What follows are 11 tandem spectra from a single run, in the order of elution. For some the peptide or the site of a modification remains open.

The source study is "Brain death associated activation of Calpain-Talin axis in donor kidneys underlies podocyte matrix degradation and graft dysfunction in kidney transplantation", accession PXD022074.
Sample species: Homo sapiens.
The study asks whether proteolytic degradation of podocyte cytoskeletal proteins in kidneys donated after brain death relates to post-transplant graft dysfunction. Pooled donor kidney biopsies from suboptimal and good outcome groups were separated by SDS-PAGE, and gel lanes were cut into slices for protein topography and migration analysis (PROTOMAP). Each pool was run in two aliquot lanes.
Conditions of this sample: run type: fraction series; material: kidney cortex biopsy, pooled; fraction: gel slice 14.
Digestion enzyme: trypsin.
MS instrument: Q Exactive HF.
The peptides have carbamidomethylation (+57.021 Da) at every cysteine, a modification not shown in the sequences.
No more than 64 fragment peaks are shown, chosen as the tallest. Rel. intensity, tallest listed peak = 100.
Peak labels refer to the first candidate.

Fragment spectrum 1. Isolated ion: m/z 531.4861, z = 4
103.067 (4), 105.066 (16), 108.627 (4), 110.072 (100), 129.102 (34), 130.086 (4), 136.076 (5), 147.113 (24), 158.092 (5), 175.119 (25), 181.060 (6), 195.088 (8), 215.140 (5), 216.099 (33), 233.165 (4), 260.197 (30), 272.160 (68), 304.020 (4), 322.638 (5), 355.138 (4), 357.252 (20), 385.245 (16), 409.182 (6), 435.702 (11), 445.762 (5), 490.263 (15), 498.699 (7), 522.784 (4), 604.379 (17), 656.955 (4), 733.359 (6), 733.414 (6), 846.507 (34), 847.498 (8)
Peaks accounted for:
  175.119 y1 +R
  490.263 y4 +ESV
  733.359 y6 +NE
  435.702 y7(2+) +H
  195.088 b2 +HG
  498.699 b8(2+)
  158.092 y1-NH3
  110.072 immonium H
Candidate peptides:
* HGPM[Oxidation]CHLM[Oxidation]VASHNEESVR (90%)

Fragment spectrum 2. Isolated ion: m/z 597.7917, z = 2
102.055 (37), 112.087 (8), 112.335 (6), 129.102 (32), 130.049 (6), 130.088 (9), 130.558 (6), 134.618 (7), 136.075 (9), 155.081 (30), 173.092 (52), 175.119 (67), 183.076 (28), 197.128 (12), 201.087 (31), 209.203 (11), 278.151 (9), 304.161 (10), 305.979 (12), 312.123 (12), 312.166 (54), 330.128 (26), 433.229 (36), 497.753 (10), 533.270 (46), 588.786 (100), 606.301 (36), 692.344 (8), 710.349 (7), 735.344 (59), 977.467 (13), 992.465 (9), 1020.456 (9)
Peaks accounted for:
  175.119 y1 +R
  304.161 y2 +E
  312.166 y4(2+) +YR
  433.229 y6(2+) +IE
  497.753 y7(2+) +E
  533.270 y8(2+) +A
  201.087 b2 +EA
  330.128 b3 +E
  1020.456 b8
  606.301 y4-NH3
  735.344 y5-NH3
  977.467 y7-NH3
  183.076 b2-H2O
  312.123 b3-H2O
  102.055 a1
  173.092 a2
  992.465 a8
  588.786 precursor-H2O(2+)
  112.087 immonium R-NH3
  136.075 immonium Y
Candidate peptides:
* EAEIEYRER (90%)

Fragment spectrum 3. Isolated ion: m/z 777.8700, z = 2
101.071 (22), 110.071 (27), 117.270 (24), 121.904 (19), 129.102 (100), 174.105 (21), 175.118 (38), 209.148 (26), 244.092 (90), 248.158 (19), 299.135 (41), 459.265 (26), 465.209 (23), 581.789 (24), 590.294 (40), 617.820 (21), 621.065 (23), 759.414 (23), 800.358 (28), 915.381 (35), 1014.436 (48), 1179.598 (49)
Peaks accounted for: none made
Candidate peptides: no reliable match

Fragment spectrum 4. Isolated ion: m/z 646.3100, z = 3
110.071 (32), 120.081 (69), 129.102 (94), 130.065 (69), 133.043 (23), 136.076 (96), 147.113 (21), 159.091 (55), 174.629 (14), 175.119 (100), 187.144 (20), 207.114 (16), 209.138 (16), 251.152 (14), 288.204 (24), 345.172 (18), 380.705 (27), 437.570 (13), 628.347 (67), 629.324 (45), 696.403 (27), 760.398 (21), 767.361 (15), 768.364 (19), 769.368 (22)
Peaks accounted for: none made
Candidate peptides: no reliable match

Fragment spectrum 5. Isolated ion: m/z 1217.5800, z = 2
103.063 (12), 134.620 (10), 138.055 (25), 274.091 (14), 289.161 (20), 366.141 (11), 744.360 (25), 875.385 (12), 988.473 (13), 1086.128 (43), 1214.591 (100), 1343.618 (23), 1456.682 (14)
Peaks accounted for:
  289.161 y2 +NR
  744.360 y7
  875.385 y8 +M
  988.473 y9 +I
  1214.591 y11 +PE
  1343.618 y12 +E
  1456.682 y13 +L
Candidate peptides:
* VCKDM[Oxidation]NLTLEPEIMPAATDNR (90%)

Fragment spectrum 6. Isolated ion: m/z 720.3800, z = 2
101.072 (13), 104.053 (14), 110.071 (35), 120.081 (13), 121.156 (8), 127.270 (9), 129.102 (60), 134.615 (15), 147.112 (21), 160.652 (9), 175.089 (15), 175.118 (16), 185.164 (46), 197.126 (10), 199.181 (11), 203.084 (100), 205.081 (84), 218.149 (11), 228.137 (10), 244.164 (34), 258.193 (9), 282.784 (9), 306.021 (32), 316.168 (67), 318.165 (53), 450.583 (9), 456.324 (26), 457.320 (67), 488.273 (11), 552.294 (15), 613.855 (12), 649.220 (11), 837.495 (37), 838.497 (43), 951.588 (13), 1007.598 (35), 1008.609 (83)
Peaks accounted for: none made
Candidate peptides: no reliable match

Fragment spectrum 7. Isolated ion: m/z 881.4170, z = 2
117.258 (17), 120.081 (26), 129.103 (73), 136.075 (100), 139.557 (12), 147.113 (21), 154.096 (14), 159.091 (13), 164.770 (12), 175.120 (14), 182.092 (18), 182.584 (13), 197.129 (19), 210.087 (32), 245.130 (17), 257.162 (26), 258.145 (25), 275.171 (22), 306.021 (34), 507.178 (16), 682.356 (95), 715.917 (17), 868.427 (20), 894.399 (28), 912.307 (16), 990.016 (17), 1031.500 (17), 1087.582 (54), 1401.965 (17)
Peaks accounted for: none made
Candidate peptides: unassigned

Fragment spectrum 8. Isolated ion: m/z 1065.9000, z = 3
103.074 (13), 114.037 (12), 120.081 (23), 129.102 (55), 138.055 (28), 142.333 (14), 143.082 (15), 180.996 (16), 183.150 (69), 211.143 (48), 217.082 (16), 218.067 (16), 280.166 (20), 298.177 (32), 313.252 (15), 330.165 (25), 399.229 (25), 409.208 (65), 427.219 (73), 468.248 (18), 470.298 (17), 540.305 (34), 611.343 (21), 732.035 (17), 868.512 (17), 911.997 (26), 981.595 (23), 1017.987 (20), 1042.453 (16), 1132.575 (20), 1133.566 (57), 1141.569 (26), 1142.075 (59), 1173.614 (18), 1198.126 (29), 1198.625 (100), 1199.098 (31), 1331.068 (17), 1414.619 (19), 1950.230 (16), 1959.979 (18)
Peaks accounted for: none made
Candidate peptides: not identified

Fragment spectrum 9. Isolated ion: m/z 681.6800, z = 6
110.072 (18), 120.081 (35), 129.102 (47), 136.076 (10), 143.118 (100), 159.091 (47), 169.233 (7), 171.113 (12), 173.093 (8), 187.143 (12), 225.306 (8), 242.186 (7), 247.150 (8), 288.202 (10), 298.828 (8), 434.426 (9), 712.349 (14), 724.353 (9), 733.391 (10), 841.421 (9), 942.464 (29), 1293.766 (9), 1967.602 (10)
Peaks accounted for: none made
Candidate peptides: no reliable match

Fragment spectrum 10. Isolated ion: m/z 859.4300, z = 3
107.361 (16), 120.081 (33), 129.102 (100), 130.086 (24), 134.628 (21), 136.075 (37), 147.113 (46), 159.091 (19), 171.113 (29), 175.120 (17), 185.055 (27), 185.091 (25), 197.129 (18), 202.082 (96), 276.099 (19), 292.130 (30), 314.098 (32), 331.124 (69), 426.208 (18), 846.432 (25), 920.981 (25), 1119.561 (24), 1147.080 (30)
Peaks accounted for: none made
Candidate peptides: no confident match

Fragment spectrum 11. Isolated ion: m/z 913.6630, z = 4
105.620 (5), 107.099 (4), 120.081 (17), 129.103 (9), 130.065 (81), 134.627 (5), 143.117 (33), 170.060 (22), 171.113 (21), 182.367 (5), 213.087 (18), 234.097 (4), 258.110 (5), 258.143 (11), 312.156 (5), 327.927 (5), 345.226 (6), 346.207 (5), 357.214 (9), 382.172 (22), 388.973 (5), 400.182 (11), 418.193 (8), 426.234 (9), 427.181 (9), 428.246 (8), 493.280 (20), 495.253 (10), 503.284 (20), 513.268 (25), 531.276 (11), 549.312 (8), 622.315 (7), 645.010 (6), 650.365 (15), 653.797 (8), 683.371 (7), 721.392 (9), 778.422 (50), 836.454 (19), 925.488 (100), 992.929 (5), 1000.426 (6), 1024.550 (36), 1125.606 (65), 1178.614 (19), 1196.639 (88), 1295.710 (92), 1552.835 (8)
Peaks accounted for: none made
Candidate peptides: no peptide assigned